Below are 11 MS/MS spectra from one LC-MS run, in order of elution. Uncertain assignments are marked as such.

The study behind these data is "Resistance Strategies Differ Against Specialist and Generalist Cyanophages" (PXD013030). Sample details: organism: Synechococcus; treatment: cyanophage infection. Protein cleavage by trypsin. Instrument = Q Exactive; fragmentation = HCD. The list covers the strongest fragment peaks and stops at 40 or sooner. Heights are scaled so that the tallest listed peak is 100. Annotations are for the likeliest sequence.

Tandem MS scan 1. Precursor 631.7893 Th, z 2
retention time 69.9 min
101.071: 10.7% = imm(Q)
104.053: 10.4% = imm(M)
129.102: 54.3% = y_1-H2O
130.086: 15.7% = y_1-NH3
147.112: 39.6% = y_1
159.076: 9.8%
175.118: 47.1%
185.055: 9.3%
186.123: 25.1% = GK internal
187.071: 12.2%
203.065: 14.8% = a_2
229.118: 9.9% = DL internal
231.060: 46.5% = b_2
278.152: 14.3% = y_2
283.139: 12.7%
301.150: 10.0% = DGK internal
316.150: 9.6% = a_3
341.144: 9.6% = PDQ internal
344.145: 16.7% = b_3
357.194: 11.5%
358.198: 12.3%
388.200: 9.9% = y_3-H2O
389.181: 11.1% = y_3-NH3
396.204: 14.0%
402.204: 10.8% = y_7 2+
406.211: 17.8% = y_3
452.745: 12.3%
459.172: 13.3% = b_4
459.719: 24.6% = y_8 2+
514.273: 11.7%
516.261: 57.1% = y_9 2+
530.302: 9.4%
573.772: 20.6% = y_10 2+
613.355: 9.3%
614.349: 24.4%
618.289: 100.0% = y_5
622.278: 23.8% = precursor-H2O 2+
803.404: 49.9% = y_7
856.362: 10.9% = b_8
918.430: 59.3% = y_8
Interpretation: DDLDGKPDQMK at M+1
Confidence: high
Modified residues: none | Calculated mass: 1260.5656 Da | Cleavages seen: 8 of 10 | Order not shown by the fragments: G5-K6, P7-D8

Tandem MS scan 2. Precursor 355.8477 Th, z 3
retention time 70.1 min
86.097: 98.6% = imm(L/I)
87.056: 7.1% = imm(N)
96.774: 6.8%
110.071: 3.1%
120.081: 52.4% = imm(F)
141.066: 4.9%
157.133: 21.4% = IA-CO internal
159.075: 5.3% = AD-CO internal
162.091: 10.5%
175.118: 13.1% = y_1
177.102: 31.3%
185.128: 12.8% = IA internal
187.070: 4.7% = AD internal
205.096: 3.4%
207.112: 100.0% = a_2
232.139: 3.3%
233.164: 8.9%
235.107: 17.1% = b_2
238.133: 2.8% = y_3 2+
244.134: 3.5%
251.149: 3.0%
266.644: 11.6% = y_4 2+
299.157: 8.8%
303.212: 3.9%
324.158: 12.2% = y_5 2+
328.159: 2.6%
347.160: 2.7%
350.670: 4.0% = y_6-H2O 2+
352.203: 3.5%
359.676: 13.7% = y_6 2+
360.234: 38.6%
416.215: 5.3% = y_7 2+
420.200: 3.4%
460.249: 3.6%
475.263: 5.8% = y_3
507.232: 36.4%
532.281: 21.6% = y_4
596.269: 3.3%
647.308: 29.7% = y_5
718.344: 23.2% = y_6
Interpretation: SFIADGNK(+58.01)R
Confidence: low

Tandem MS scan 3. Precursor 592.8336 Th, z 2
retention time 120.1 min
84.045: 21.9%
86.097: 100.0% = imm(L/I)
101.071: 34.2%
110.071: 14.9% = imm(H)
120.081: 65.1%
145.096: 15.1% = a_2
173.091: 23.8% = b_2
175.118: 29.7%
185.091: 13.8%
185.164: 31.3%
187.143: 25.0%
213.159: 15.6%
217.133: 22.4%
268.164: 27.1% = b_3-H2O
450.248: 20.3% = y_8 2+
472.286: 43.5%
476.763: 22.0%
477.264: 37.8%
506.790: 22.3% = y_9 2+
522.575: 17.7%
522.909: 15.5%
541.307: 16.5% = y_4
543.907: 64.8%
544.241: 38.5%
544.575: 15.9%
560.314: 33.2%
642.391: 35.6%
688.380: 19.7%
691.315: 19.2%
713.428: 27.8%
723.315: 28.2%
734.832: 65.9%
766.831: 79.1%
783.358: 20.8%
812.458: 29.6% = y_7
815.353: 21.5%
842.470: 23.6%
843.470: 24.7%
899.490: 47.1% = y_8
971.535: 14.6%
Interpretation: ATLSGTISKH(+57.02)L
Confidence: very low
Could also be: ATLSGTISK(+57.02)HL [very low]
Positional isomers that this scan does not fully resolve.

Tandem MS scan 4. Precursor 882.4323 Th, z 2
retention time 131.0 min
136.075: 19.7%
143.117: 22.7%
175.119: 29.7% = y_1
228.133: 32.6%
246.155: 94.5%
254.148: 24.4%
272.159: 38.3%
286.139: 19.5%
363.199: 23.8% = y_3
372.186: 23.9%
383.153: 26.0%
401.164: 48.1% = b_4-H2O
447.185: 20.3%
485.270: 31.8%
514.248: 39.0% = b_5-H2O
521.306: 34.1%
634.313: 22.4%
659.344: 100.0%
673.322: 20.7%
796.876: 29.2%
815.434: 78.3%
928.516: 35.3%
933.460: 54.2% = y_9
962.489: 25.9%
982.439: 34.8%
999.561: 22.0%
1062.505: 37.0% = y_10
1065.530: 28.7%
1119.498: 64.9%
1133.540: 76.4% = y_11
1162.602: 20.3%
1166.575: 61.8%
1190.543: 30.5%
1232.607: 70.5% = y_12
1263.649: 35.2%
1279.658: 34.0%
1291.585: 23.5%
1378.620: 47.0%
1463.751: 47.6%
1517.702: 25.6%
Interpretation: DTTTIVAEGN(+0.98)EVAVSTR
Confidence: medium

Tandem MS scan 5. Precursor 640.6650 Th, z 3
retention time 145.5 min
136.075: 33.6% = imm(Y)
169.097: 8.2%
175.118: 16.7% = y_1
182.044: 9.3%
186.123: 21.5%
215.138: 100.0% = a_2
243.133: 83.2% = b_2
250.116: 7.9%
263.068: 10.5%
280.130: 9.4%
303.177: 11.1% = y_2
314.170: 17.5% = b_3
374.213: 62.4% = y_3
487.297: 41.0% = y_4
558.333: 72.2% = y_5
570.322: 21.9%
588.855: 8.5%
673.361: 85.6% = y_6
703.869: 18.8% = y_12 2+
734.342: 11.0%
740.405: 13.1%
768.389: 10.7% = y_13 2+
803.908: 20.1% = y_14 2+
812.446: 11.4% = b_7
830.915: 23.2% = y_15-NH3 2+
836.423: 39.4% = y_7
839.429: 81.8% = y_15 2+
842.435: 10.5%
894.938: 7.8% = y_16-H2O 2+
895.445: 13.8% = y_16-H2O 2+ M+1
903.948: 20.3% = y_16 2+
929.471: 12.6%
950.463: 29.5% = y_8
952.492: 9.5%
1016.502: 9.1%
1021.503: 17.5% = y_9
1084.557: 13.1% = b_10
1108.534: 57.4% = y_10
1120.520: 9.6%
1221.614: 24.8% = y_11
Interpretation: LEAAEK(+57.02)LSANYDAIAQR
Confidence: medium

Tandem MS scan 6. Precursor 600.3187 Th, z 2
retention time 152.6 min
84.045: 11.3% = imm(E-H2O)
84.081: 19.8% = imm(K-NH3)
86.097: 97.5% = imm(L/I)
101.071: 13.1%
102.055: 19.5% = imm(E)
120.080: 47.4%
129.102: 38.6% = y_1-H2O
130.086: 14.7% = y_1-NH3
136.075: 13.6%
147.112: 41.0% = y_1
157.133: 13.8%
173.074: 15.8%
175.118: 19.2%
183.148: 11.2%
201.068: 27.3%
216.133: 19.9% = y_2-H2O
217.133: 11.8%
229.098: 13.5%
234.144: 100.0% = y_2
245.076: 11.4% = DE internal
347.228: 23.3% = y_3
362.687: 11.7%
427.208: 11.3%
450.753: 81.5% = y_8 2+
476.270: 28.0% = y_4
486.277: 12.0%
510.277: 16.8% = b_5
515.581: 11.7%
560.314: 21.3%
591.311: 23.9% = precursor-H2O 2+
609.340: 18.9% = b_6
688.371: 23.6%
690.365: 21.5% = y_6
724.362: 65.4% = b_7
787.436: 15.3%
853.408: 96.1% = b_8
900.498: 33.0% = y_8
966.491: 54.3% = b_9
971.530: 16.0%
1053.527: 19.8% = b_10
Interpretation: MVS(-18.01)PIVDEISK
Confidence: fairly high
Modified residues: dehydration on S3 | Calculated mass: 1198.6268 Da | Error: -3.3 ppm | Cleavages seen: 7 of 10 | Order not shown by the fragments: M1-S3, P4-I5

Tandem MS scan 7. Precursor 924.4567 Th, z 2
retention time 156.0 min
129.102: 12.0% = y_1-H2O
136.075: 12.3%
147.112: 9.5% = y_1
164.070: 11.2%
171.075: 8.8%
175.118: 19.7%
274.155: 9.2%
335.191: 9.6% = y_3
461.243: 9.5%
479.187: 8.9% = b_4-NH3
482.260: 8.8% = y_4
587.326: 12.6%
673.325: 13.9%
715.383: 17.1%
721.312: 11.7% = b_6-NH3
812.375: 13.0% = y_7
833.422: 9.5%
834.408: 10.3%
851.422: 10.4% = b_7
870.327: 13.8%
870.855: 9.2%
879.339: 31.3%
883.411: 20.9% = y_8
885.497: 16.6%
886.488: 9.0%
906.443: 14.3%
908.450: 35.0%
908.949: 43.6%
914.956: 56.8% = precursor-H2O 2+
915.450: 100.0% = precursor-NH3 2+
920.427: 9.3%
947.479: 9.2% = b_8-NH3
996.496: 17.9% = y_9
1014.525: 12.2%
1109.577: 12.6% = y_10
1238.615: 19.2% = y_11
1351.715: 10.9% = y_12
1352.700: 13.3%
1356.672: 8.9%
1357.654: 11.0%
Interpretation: QETHLELIASENFTSK at M+1
Confidence: fairly high
Modified residues: none | Calculated mass: 1845.9109 Da | Cleavages seen: 9 of 15 | Order not shown by the fragments: Q1-H4, S10-N12, T14-S15

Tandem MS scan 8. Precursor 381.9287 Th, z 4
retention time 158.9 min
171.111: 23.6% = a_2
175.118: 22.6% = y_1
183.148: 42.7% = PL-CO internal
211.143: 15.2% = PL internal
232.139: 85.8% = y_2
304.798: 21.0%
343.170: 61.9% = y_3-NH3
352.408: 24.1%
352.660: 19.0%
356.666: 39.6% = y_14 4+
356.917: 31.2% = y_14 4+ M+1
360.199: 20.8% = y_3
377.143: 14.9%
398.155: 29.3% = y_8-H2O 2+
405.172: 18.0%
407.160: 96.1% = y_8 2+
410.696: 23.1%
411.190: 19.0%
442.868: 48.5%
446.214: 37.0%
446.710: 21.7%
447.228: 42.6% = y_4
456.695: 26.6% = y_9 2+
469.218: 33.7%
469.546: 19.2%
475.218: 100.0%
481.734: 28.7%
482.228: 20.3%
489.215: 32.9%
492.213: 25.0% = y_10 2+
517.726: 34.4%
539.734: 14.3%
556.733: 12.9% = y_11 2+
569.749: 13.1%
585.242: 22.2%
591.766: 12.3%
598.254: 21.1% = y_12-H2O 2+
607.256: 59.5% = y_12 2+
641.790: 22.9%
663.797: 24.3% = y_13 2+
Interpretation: TPLTEAVAAADSQGR and a calcium ion in place of two protons (+37.947 Da), position not fixed by the fragments
Confidence: fairly high

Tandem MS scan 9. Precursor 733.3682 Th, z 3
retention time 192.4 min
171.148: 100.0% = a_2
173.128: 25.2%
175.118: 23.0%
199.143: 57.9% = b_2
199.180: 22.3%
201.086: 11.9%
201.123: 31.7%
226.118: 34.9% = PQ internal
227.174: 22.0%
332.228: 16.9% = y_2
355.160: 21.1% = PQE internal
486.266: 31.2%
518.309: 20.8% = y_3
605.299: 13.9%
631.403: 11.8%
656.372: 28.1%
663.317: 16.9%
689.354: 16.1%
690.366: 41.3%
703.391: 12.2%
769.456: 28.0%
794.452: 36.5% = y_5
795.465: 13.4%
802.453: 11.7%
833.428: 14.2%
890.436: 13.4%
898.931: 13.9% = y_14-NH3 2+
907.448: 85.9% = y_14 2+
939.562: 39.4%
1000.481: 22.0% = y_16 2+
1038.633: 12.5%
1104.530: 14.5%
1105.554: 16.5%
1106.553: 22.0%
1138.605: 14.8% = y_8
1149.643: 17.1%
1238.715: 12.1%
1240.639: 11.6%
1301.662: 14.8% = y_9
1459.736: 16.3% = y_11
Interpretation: VVADPQESAYNMVYLWK(+57.02)K
Confidence: medium
Could also be: VVADPQESAYNMVYLWKK(+57.02) [very low]
Positional isomers that this scan does not fully resolve.

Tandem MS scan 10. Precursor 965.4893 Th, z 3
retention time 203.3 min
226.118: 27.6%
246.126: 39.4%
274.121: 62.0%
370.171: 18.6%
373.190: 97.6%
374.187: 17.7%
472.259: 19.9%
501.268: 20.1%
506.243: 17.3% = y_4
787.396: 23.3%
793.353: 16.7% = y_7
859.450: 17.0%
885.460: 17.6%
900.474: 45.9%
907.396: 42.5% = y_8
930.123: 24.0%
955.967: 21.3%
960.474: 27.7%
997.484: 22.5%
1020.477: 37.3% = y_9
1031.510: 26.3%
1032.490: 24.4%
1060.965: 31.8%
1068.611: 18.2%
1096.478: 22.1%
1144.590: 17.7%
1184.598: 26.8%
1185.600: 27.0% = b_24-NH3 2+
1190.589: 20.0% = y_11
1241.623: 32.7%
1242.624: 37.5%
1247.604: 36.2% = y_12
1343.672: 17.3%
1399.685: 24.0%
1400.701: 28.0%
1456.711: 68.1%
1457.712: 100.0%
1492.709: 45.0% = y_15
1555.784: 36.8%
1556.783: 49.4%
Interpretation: M(+15.99)TEVLKGSLPQSIGSTGGLLNSAETEEK at M+2
Confidence: medium
Could also be: MTEVLKGSLP(+15.99)QSIGSTGGLLNSAETEEK at M+2 [very low]
Positional isomers that this scan does not fully resolve.

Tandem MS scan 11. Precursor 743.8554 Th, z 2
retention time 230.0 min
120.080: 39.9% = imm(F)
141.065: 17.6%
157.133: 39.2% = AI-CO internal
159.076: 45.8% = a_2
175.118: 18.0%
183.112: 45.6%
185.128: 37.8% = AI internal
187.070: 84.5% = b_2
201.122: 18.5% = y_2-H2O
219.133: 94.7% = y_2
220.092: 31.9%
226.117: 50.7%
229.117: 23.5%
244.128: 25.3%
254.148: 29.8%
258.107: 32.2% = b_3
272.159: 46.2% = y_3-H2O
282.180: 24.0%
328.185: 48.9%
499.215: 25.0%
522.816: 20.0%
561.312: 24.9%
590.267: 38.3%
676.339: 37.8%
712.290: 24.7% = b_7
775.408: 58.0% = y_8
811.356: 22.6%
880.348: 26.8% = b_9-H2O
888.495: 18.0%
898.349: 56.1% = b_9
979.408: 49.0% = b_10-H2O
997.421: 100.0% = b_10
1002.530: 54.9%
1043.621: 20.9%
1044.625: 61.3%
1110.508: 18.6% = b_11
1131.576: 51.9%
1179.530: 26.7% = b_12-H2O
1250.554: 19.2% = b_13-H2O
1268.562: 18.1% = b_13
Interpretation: GEAGSYFDAVISAIS
Confidence: high
Modified residues: none | Calculated mass: 1485.6987 Da | Error: -1.7 ppm | Cleavages seen: 7 of 14 | Order not shown by the fragments: G1-E2, G4-F7, D8-A9, S12-A13, I14-S15